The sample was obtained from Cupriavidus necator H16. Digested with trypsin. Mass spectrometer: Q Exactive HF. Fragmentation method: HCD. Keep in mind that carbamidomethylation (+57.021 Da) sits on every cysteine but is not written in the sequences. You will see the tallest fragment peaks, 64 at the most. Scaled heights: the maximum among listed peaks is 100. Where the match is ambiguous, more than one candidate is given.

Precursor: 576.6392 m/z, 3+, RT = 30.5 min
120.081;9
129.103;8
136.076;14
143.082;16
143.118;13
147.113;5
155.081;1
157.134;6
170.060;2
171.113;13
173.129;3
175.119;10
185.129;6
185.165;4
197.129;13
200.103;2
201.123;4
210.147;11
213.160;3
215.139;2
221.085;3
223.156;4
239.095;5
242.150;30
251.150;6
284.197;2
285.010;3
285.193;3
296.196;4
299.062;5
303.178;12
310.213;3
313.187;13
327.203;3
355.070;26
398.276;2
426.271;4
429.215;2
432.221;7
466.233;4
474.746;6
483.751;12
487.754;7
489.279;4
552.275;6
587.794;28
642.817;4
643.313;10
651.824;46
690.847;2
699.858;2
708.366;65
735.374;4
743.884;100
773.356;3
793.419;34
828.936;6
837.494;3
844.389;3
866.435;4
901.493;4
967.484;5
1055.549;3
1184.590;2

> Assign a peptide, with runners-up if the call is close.
AAVALQAELASRDEQR - 0.99

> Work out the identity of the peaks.
175.119	y1
303.178	y2
432.221	y3
487.754	y8++
552.275	y9++
587.794	y10++
651.824	y11++
708.366	y12++
743.884	y13++
793.419	y14++
828.936	y15++
143.082	b2
242.150	b3
313.187	b4
426.271	b5
773.356	y6-NH3
844.389	y7-NH3
642.817	y11-H2O++
643.313	y11-NH3++
699.858	y12-NH3++
735.374	y13-NH3++
285.193	a4
398.276	a5
143.118	internal AV-CO
157.134	internal AL-CO
171.113	internal AV
185.129	internal AL
200.103	internal QA
284.197	internal VAL